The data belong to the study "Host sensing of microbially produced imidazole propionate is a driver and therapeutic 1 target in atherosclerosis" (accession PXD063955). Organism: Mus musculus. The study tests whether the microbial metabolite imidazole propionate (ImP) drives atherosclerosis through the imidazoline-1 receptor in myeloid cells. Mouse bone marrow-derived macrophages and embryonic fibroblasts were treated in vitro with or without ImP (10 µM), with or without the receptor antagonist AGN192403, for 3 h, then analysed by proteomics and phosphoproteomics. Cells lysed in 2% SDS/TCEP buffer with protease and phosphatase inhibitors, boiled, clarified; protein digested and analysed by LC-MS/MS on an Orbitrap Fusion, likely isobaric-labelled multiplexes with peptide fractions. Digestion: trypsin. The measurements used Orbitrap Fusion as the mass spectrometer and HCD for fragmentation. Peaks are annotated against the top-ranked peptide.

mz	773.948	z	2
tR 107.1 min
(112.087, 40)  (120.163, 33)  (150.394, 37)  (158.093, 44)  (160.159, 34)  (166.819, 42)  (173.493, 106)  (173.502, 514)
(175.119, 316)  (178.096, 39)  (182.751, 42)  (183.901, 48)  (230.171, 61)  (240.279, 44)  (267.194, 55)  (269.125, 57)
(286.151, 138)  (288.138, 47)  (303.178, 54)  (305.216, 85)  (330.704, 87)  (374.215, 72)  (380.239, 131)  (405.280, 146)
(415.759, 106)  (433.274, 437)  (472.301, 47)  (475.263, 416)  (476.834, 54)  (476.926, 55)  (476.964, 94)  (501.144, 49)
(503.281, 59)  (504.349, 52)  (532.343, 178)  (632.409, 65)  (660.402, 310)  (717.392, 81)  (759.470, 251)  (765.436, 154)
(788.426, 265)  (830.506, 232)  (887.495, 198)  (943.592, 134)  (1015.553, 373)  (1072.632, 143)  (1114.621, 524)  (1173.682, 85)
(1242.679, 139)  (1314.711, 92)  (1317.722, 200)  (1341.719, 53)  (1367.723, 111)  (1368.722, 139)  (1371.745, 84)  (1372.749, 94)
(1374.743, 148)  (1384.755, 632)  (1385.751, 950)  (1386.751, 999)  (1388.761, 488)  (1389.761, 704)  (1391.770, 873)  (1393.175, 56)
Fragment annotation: y1+ (175.119), y2+ (303.178), y3+ (374.215), y4+ (475.263), y6+ (717.392), y7+ (788.426), y8+ (887.495), y9+ (1015.553), y10+ (1114.621), b1+ (433.274), b2+ (532.343), b3+ (660.402), b4+ (759.470), b5+ (830.506), b6+ (943.592), b7+ (1072.632), b8+ (1173.682), y1-NH3+ (158.093), y2-NH3+ (286.151), a1+ (405.280), a2+ (504.349), a3+ (632.409), prec-NH3++ (765.436), imm(R-NH3) (112.087), whole tag (305.216)
Suggested sequence: [+304.2071]-QVQVALETAQR (prob. 0.99)
Mods: a TMTpro tag on the N-terminus
Calculated monoisotopic mass: 1545.8799 Da
Backbone bonds with an ion: 10 of 10
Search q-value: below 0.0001
Neutral mass: 1545.881 Da